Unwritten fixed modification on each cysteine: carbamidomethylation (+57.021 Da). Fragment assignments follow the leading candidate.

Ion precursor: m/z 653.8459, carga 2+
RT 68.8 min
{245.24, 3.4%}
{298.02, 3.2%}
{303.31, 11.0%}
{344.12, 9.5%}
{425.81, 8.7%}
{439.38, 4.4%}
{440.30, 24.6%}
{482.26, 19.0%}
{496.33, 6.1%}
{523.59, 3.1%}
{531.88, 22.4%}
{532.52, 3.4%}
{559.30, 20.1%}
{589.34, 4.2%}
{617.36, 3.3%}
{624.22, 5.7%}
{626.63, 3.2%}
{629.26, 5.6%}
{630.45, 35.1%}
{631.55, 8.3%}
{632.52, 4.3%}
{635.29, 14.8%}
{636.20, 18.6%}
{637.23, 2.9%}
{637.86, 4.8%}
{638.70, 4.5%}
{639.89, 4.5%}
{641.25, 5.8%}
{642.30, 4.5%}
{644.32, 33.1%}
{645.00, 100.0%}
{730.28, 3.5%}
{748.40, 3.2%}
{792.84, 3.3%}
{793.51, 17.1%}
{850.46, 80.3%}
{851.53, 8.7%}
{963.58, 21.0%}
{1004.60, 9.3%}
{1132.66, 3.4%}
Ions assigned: y4 = 559.30; y5 +A = 630.45; y6 +Y = 793.51; y7 +G = 850.46; y7^2 = 425.81; y8 +I = 963.58; y8^2 = 482.26; y9^2 +V = 531.88; y10^2 +D = 589.34; b2 +ED = 245.24; b3 +V = 344.12; b7 = 748.40; b4-H2O = 439.38; b5-H2O = 496.33; b7-H2O = 730.28; p-H2O^2 = 645.00; y5 iso1 = 631.55; y7 iso1 = 851.53
Peptide matches:
#1 EDVIGYALHQR[+6.0201] - secure
Mods: a heavy SILAC label on R11 | Error: -0.0 ppm | Matched intensity: 68% | Backbone bonds with an ion: 7 of 10 | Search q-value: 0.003 | From protein: Protein BCH1 (BCH1, Q05029) | Position in protein: 12-22 | Species: Saccharomyces cerevisiae | Neutral mass: 1305.677 Da | Residues the ladder does not order: L8-R11

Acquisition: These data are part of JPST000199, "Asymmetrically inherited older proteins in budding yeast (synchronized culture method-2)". Species of origin: Saccharomyces cerevisiae. The sample: run type: fraction series; material: mother cells; time: one synchronized cell cycle from virgin G1 cells; fraction: 8. Protease: trypsin. Spectrometer: LTQ Orbitrap. Low-resolution MS/MS; allow 0.5 m/z on fragment masses.